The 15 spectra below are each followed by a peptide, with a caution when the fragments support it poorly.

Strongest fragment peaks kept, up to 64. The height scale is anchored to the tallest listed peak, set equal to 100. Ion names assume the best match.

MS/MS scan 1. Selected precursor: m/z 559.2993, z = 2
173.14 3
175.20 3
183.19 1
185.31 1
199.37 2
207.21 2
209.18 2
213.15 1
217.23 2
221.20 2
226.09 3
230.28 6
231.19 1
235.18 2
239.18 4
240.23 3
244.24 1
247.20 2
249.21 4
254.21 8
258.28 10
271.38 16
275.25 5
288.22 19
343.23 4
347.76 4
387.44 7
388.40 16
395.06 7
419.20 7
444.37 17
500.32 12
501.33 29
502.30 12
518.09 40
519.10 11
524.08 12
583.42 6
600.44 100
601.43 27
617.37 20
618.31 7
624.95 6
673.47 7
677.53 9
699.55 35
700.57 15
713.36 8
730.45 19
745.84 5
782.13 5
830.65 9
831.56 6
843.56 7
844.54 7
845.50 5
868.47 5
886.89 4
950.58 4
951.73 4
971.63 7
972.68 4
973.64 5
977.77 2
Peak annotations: 600.44 y5 | 699.55 y6 | 501.33 y4 | 601.43 y5 M+1 | 617.37 b6 | 730.45 b7 | 288.22 b3 | 388.40 y3 | 700.57 y6 M+1 | 502.30 y4 M+1 | 500.32 b5-H2O | 258.28 y2-NH3 | 830.65 y7 | 419.20 b4 | 971.63 b9 | 843.56 b8 | 618.31 b6 M+1 | 831.56 y7 M+1 | 583.42 y5-NH3 | 275.25 y2 | 972.68 b9 M+1 | 173.14 b2
ID: DGDMVVLLQK (prob. 0.99)
Mods: none
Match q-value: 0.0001

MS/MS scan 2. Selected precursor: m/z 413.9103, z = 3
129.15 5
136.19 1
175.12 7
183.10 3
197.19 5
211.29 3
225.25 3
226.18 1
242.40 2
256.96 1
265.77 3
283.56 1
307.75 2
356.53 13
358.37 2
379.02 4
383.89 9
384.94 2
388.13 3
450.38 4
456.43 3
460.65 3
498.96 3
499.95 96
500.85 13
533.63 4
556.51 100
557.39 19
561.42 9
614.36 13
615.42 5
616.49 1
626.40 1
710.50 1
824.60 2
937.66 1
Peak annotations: 556.51 y11++ | 499.95 y10++ | 356.53 y7-NH3++ | 175.12 y1 | 533.63 b11++ | 225.25 b2-NH3
ID: QLAQALQAALGR (prob. 0.60)

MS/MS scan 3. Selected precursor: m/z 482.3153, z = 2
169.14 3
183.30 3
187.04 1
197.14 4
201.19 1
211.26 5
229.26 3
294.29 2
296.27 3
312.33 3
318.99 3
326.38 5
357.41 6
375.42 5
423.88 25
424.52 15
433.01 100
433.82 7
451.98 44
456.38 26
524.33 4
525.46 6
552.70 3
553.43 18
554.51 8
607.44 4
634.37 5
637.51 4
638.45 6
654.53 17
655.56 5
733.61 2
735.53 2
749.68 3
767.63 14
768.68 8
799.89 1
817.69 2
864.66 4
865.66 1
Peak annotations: 433.01 y8++ | 456.38 y4 | 423.88 y8-H2O++ | 553.43 y5 | 654.53 y6 | 767.63 y7 | 768.68 y7 M+1 | 554.51 y5 M+1 | 357.41 y3 | 655.56 y6 M+1 | 607.44 b6 | 197.14 b2 | 637.51 y6-NH3 | 864.66 y8 | 169.14 a2 | 817.69 b8 | 865.66 y8 M+1
ID: VPLTPVPIK (prob. 0.99)
Mods: none
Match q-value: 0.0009

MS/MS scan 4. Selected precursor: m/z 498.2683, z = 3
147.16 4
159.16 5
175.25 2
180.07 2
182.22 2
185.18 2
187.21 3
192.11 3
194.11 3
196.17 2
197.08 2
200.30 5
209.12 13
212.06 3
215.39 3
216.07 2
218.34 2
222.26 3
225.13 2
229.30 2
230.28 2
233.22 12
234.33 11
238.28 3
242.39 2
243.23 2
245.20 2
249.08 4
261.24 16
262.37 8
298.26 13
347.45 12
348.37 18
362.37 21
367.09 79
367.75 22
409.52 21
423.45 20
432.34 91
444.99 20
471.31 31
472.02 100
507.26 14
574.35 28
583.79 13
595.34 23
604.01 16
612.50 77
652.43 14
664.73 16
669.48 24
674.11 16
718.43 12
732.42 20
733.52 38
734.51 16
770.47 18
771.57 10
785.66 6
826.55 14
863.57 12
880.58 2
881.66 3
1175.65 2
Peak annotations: 432.34 b8-H2O++ | 612.50 y6 | 669.48 y7 | 595.34 b5 | 362.37 b6++ | 770.47 y8 | 674.11 b13++ | 652.43 y7-NH3 | 209.12 b2 | 298.26 b5++ | 771.57 y8 M+1 | 200.30 y2-H2O | 159.16 immonium W | 147.16 y1 | 880.58 y9-H2O | 218.34 y2
ID: HAVTWQTGPSPLAK (prob. 0.98)
Mods: none
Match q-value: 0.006

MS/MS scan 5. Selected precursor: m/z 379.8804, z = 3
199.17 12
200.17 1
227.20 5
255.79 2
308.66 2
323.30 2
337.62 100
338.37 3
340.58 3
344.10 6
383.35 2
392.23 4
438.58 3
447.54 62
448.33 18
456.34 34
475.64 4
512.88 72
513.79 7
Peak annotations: 447.54 b8++ or y8-H2O++ | 456.34 y8++ | 199.17 a2
ID: EPLHTTSKPK (prob. 0.90)
Mods: none
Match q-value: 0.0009

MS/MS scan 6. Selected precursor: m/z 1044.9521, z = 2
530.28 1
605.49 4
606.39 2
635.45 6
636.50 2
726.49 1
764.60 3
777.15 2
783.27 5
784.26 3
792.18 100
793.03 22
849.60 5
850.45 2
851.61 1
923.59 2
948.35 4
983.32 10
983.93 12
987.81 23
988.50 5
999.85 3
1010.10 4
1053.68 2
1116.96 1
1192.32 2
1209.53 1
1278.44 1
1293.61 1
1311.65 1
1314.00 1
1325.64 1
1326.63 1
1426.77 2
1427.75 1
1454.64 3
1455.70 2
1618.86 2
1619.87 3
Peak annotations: 792.18 y12++ | 987.81 y15++ | 635.45 y5 | 849.60 y13++ | 605.49 y9++ | 764.60 y6 | 1454.64 b11 | 636.50 y5 M+1 | 1455.70 b11 M+1 | 1326.63 b10 M+1 | 1325.64 b10
ID: DFEDPFERC(+57.02)EEYLSPR (prob. 0.90)
Mods: carbamidomethylation on C9
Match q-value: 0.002

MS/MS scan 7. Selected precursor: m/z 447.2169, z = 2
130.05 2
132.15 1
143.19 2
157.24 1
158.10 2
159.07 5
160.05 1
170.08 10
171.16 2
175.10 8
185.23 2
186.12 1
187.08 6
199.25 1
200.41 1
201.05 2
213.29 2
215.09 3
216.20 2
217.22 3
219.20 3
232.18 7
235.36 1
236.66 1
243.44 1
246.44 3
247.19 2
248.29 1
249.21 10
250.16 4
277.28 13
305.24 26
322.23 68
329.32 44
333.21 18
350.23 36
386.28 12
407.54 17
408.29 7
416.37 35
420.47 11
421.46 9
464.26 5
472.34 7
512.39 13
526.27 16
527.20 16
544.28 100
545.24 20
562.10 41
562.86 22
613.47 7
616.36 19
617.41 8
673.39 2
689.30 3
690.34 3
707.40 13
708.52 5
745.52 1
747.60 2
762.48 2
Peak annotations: 544.28 y5 | 322.23 a2 | 329.32 y3 | 350.23 b2 | 545.24 y5 M+1 | 333.21 b2-NH3 | 526.27 y5-H2O | 707.40 y6 | 175.10 y1 | 232.18 y2 | 464.26 b3 | 708.52 y6 M+1 | 690.34 y6-NH3 | 689.30 y6-H2O | 215.09 y2-NH3
ID: WYNTPGR (prob. 0.99)
Mods: none
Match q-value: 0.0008

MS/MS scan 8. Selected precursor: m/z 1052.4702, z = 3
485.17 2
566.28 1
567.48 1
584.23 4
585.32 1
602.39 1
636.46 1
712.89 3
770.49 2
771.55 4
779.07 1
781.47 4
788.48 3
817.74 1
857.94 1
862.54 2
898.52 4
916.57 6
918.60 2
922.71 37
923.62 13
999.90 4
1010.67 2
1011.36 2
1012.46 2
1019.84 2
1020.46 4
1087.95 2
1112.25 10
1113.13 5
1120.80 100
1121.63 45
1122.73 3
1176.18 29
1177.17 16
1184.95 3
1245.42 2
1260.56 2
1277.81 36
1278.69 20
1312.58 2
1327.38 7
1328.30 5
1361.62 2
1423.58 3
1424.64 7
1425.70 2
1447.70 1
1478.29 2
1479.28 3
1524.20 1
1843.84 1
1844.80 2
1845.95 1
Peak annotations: 1120.80 y19++ | 922.71 y15++ | 1277.81 y21++ | 1327.38 y22++ | 916.57 b8 | 584.23 b6-H2O | 898.52 b8-H2O | 771.55 b7-NH3 | 1423.58 y12 | 788.48 b7 | 1184.95 y20++ | 1012.46 y8 | 1478.29 y25++ | 770.49 b7-H2O | 1260.56 b22++ | 1312.58 b12 | 1844.80 y15 M+1 | 1843.84 y15 | 602.39 b6 | 585.32 b6-H2O M+1
ID: SLSSQVWQPSPDPWHPGEQSC(+57.02)ELSTC(+57.02)R (prob. 0.90)
Mods: carbamidomethylation on C21 and carbamidomethylation on C26
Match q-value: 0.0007

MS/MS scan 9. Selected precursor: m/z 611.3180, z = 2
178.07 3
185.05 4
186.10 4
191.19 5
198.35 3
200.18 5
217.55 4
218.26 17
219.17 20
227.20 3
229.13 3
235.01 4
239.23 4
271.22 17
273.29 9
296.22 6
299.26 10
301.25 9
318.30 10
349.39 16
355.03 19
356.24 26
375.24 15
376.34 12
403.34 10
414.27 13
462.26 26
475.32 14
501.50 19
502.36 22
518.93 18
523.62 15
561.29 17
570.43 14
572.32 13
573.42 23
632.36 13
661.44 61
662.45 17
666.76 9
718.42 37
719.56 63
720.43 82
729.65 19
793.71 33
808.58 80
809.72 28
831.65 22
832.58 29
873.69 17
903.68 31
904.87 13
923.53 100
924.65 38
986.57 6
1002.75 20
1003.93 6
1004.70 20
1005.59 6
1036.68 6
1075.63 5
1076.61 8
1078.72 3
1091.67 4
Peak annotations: 923.53 y8 | 808.58 y7 | 661.44 y6 | 924.65 y8 M+1 | 809.72 y7 M+1 | 462.26 y4 | 573.42 y5-NH3 | 1004.70 b10 | 518.93 y9++ | 218.26 y2 | 662.45 y6 M+1 | 271.22 a4 | 561.29 b6 | 349.39 y3 | 632.36 b7 | 572.32 y5-H2O | 414.27 b5 | 299.26 b4 | 1005.59 b10 M+1 | 986.57 b10-H2O | 1036.68 y9 | 200.18 y2-H2O | 1075.63 b11 | 186.10 b3
ID: GGAIDFAQLMAK (prob. 0.99)
Mods: none
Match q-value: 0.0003

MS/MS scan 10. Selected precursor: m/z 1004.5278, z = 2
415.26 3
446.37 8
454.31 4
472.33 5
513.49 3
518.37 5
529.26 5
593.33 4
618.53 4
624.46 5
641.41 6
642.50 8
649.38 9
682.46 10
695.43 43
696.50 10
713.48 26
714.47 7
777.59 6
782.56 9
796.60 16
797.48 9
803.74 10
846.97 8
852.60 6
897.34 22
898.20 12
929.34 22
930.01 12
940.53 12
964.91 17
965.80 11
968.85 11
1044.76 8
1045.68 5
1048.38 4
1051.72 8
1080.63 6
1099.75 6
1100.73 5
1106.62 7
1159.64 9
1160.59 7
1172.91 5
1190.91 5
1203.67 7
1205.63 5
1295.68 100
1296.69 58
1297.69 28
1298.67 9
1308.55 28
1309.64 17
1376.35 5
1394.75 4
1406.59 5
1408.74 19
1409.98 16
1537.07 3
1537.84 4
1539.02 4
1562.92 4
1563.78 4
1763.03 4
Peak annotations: 1295.68 y11 | 1296.69 y11 M+1 | 695.43 b7-H2O | 713.48 b7 | 1408.74 y12 | 968.85 y17++ or y8 | 782.56 a8 | 446.37 y4 | 714.47 b7 M+1 | 1203.67 b11 | 1099.75 y9 | 472.33 b5 | 454.31 b5-H2O | 1562.92 b14 | 1763.03 b16 | 1563.78 b14 M+1 | 1537.07 y13
ID: APSSEKLPVMYLMDSIVK (prob. 0.90)
Mods: none
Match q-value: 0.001

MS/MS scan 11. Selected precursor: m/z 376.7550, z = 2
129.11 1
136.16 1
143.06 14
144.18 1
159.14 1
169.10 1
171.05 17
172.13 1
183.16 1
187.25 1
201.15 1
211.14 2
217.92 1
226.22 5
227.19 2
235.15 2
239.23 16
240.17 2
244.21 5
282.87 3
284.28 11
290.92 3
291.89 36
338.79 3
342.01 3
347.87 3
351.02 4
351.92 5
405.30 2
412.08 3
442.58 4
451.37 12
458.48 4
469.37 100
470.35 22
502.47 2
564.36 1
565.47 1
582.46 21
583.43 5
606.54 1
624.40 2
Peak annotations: 469.37 y4 | 291.89 y5++ | 470.35 y4 M+1 | 582.46 y5 | 171.05 b2 | 143.06 a2 | 451.37 y4-H2O | 284.28 b3 | 244.21 y2 | 583.43 y5 M+1 | 226.22 y2-H2O | 235.15 y4++
ID: GLLPKPK (prob. 0.75)

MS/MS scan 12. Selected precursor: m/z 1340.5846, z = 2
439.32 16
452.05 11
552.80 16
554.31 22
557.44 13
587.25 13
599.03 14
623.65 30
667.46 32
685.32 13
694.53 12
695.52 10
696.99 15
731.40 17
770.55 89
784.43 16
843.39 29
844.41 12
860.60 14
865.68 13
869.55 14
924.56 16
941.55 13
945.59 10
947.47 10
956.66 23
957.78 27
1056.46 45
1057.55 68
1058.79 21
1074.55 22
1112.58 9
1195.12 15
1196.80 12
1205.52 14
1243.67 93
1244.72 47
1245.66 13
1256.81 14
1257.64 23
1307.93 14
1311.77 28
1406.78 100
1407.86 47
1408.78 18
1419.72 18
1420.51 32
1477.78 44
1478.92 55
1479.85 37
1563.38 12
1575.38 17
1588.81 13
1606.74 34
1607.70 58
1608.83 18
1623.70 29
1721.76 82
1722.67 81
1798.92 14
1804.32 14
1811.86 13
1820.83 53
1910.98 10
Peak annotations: 1406.78 y11 | 1243.67 y10 | 770.55 y6 | 1721.76 y14 | 1722.67 y14 M+1 | 1057.55 y9 | 1820.83 y15 | 1244.72 y10 M+1 | 1407.86 y11 M+1 | 1056.46 b9-H2O | 1477.78 y12 | 1606.74 y13 | 1623.70 b13 | 843.39 b7-NH3 | 1257.64 b11-NH3 | 956.66 y8 | 1074.55 b9 | 1419.72 b12-H2O | 731.40 b6 | 439.32 y3 | 860.60 b7 | 869.55 y7 | 1811.86 b15 | 941.55 b8-H2O | 1588.81 y13-H2O | 844.41 b7-NH3 M+1 | 1910.98 b16
ID: QQTEEDEVDEAYWTSVSMLYEK (prob. 0.99)
Mods: none
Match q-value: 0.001

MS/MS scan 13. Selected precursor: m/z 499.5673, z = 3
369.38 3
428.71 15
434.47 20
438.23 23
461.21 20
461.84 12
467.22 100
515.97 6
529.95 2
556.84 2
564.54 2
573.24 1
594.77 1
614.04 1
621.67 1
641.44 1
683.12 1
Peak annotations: 467.22 y9++ or b5 | 515.97 y10++
ID: SQGPPPGESSEPEAK (prob. 0.90)
Mods: none
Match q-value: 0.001

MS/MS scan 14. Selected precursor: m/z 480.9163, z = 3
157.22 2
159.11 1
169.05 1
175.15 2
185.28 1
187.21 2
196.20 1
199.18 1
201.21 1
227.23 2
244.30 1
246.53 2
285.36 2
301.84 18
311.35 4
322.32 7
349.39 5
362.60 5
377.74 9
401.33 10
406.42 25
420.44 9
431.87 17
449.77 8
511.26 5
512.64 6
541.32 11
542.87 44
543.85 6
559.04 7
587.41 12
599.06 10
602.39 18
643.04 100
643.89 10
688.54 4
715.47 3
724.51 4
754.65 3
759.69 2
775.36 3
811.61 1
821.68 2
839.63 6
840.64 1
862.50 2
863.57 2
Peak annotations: 602.39 b6 | 301.84 b6++ | 420.44 y6++ | 175.15 y1
ID: SKEGSIWNHQVR (prob. 0.85)
Mods: none
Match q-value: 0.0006

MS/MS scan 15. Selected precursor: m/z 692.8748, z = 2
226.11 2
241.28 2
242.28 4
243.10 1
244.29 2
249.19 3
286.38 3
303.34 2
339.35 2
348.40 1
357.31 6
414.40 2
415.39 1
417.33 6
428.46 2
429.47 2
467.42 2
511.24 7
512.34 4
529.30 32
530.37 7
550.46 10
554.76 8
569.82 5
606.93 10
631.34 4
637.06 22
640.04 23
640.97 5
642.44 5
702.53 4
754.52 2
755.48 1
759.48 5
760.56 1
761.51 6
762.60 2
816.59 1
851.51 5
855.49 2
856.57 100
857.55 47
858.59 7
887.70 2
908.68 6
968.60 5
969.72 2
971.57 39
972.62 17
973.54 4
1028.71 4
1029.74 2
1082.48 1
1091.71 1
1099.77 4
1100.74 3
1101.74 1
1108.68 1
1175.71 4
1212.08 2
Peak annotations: 856.57 y8 | 857.55 y8 M+1 | 971.57 y9 | 529.30 b5 | 972.62 y9 M+1 | 550.46 y10++ | 606.93 y11++ | 530.37 b5 M+1 | 417.33 y3 | 759.48 y7 | 968.60 b10 | 642.44 y12++ | 631.34 y5 | 702.53 y6 | 1099.77 y10 | 286.38 b3 | 969.72 b10 M+1 | 754.52 b8 | 414.40 b4 | 760.56 y7 M+1 | 755.48 b8 M+1
ID: TALKDPGAVDLER (prob. 0.99)
Mods: none
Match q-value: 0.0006

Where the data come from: The analysed material came from Mus musculus. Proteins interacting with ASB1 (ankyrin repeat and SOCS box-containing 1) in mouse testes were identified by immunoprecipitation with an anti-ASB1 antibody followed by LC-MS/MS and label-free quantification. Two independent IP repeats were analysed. Proteolysis was carried out with trypsin. Instrument used: LTQ Orbitrap Velos. Expect fragment mass errors of up to 0.5 m/z.